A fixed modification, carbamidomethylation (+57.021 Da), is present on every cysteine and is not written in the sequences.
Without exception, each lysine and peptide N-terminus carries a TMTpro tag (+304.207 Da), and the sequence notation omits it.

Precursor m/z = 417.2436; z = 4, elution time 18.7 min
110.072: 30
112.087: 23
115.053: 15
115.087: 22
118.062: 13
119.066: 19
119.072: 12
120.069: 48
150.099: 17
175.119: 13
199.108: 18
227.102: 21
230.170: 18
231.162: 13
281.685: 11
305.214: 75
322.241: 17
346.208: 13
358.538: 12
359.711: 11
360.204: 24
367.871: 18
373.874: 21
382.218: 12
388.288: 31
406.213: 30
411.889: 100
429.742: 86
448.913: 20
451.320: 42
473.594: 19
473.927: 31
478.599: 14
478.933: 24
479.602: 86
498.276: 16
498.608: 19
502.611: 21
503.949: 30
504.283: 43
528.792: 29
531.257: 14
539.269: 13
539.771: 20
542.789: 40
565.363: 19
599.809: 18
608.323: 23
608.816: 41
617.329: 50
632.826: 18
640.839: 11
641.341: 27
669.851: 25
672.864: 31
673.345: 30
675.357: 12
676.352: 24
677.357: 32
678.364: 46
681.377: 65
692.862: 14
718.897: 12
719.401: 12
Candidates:
* REERPENK [0.95]
Calculated monoisotopic mass: 1664.9455 Da
Explained intensity: 23%
Bond coverage: 4 of 7
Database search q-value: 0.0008
Source protein: Protein PRRC2C (PRRC2C, Q9Y520)
Residues: 1289-1296
Measured neutral mass: 1664.945 Da
Order taken from the database: R4-E6
Fragment assignments:
- 429.74: b4-NH3++
- 305.21: tag ion
- 451.32: y1
- 542.79: b6-NH3++
- 360.20: b3++
- 608.32: b7++
- 112.09: immonium R-NH3
- 565.36: y2
- 599.81: b7-NH3++
- 367.87: b6+++
- 231.16: b1++
- 719.40: b3

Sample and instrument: Sample: Homo sapiens. Experimental condition: strain: PC3; fraction: 5. Digestion protease: trypsin. The instrument was Q Exactive, and the fragmentation method was HCD.